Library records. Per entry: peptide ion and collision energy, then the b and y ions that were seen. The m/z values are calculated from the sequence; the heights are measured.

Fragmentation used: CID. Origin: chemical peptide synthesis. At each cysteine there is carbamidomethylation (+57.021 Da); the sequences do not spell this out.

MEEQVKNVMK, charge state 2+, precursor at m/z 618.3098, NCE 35
488.268 ... 999 y_8++
479.737 ... 645 b_8++
1089.507 ... 625 b_9+
958.466 ... 499 b_8+
552.790 ... 410 y_9++
718.428 ... 379 y_6+
975.529 ... 371 y_8+
491.265 ... 354 y_4+
545.257 ... 273 b_9++
261.090 ... 264 b_2+
846.487 ... 236 y_7+
518.192 ... 233 b_4+
278.153 ... 200 y_2+
390.133 ... 180 b_3+
745.355 ... 150 b_6+
859.398 ... 144 b_7+
1104.572 ... 113 y_9+
377.222 ... 100 y_3+
423.747 ... 79 y_7++
373.181 ... 79 b_6++
310.183 ... 58 y_5++
430.203 ... 46 b_7++

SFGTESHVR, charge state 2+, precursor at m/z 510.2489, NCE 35
785.390 ... 999 y_7+
393.177 ... 957 b_4+
393.199 ... 957 y_7++
627.321 ... 371 y_5+
498.278 ... 337 y_4+
466.733 ... 203 y_8++
728.369 ... 203 y_6+
235.108 ... 192 b_2+
411.246 ... 110 y_3+
845.379 ... 109 b_8+
274.187 ... 107 y_2+
364.688 ... 73 y_6++
746.310 ... 61 b_7+
292.129 ... 60 b_3+
175.119 ... 59 y_1+
609.251 ... 22 b_6+
522.219 ... 17 b_5+
314.164 ... 15 y_5++
249.643 ... 4 y_4++
932.458 ... 4 y_8+
423.193 ... 3 b_8++

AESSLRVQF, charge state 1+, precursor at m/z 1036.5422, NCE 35
836.462 ... 999 y_7+
871.463 ... 248 b_8+
644.336 ... 225 b_6+
743.405 ... 72 b_7+
662.398 ... 56 y_5+
749.430 ... 36 y_6+
549.314 ... 26 y_4+
488.235 ... 24 b_5+
393.213 ... 8 y_3+
965.505 ... 7 y_8+
375.151 ... 3 b_4+
294.145 ... 2 y_2+

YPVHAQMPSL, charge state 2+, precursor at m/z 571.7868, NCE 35
827.387 ... 999 b_7+
506.239 ... 614 b_9++
316.187 ... 594 y_3+
497.251 ... 363 b_4+
696.346 ... 210 b_6+
447.227 ... 196 y_4+
462.723 ... 168 b_8++
1011.472 ... 52 b_9+
783.382 ... 47 y_7+
490.255 ... 45 y_9++
882.450 ... 40 y_8+
219.134 ... 36 y_2+
360.192 ... 36 b_3+
414.197 ... 25 b_7++
261.123 ... 23 b_2+
646.323 ... 22 y_6+
392.195 ... 19 y_7++
979.503 ... 12 y_9+
924.440 ... 10 b_8+
568.288 ... 3 b_5+
575.286 ... 1 y_5+

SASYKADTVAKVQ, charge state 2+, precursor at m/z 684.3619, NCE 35
611.327 ... 999 b_12++
994.484 ... 420 b_10+
1122.579 ... 244 b_11+
1122.615 ... 244 y_10+
923.447 ... 219 b_9+
561.793 ... 153 b_11++
561.811 ... 153 y_10++
640.846 ... 141 y_12++
723.331 ... 130 b_7+
608.304 ... 109 b_6+
645.393 ... 107 y_6+
831.457 ... 88 y_8+
445.277 ... 83 y_4+
605.327 ... 80 y_11++
1221.647 ... 65 b_12+
537.267 ... 59 b_5+
824.378 ... 58 b_8+
374.240 ... 49 y_3+
246.108 ... 41 b_3+
246.145 ... 41 y_2+
959.552 ... 39 y_9+
760.420 ... 38 y_7+
416.232 ... 37 y_8++
544.345 ... 33 y_5+
480.280 ... 30 y_9++
409.172 ... 23 b_4+
362.169 ... 11 b_7++
323.200 ... 6 y_6++
1209.647 ... 5 y_11+
462.227 ... 5 b_9++

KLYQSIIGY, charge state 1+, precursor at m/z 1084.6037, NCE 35
846.508 ... 999 b_7+
733.424 ... 488 b_6+
903.530 ... 408 b_8+
533.308 ... 65 b_4+
620.340 ... 53 b_5+
405.250 ... 50 b_3+
843.425 ... 29 y_7+
680.361 ... 28 y_6+
552.303 ... 18 y_5+
956.509 ... 11 y_8+
465.271 ... 7 y_4+
352.187 ... 6 y_3+

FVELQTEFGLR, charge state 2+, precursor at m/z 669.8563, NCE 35
722.383 ... 999 y_6+
850.442 ... 954 y_7+
1092.568 ... 927 y_9+
963.526 ... 734 y_8+
492.293 ... 555 y_4+
489.271 ... 421 b_4+
617.329 ... 412 b_5+
376.187 ... 397 b_3+
621.336 ... 373 y_5+
345.224 ... 332 y_3+
247.144 ... 311 b_2+
1164.594 ... 246 b_10+
546.788 ... 227 y_9++
847.420 ... 222 b_7+
994.488 ... 184 b_8+
718.377 ... 151 b_6+
1051.510 ... 87 b_9+
288.203 ... 71 y_2+
596.322 ... 45 y_10++
425.725 ... 20 y_7++
1191.637 ... 15 y_10+
482.267 ... 14 y_8++
311.171 ... 2 y_5++